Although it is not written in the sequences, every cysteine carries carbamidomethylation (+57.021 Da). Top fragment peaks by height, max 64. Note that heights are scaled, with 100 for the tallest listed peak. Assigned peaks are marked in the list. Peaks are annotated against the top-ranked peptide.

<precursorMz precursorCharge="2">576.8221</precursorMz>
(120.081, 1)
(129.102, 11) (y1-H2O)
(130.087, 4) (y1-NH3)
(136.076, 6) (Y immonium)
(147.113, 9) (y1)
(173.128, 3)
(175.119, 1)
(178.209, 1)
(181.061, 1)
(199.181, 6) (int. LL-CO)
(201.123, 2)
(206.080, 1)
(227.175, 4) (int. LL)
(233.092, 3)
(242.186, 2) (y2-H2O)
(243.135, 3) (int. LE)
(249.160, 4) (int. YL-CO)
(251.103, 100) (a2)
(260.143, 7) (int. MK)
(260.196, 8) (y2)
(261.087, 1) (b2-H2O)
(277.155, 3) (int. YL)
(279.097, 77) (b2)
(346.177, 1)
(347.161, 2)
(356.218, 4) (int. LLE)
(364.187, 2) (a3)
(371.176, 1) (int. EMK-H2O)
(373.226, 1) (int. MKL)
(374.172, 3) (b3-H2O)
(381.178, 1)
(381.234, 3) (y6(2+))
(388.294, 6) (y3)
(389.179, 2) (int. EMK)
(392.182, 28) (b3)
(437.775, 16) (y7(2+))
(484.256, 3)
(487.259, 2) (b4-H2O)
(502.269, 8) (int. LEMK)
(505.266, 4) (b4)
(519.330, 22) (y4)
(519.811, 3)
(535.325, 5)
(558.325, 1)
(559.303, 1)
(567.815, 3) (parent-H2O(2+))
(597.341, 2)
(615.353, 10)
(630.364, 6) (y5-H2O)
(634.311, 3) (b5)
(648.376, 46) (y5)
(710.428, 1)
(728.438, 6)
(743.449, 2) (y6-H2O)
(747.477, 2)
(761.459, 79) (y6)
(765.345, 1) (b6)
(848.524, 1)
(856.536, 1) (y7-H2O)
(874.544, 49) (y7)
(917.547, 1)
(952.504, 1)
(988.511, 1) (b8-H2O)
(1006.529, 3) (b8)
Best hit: DYLLEMKLK
Assignment confidence: secure, 99%
Mods: none; Precursor error: +3.1 ppm; Intensity explained: 91%; Cleavages seen: 7 of 8; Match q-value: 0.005; Precursor neutral mass: 1151.630 Da

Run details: Conditions of this sample: run type: standard; material: synthetic tryptic peptide pool. The mass spectrometer used was Orbitrap Fusion ETD, with HCD as the fragmentation method. The sample consists of synthetic peptides.